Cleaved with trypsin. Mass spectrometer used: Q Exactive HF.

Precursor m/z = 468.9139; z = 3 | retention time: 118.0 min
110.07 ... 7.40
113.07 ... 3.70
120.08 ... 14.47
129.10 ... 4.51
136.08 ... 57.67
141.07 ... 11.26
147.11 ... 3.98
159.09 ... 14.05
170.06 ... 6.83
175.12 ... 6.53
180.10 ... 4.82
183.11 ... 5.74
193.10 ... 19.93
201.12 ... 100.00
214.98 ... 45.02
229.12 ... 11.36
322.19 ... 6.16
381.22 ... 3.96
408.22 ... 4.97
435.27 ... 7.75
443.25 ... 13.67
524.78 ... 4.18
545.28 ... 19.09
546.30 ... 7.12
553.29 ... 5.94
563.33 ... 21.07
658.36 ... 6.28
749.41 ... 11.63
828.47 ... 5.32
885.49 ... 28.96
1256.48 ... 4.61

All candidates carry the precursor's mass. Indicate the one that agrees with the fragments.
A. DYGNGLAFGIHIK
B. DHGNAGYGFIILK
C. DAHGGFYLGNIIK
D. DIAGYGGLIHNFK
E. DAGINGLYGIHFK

The answer is D.

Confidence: secure, 99%
Matched peaks: y1 +K at 147.11 | y3 +NF at 408.22 | y4 +H at 545.28 | y5 +I at 658.36 | y7 +GL at 828.47 | y8 +G at 885.49 | y8++ at 443.25 | y9++ +Y at 524.78 | y10++ +G at 553.29 | b2 +DI at 229.12 | y1-H2O at 129.10 | a2 at 201.12 | imm(H) at 110.07 | imm(F) at 120.08 | imm(Y) at 136.08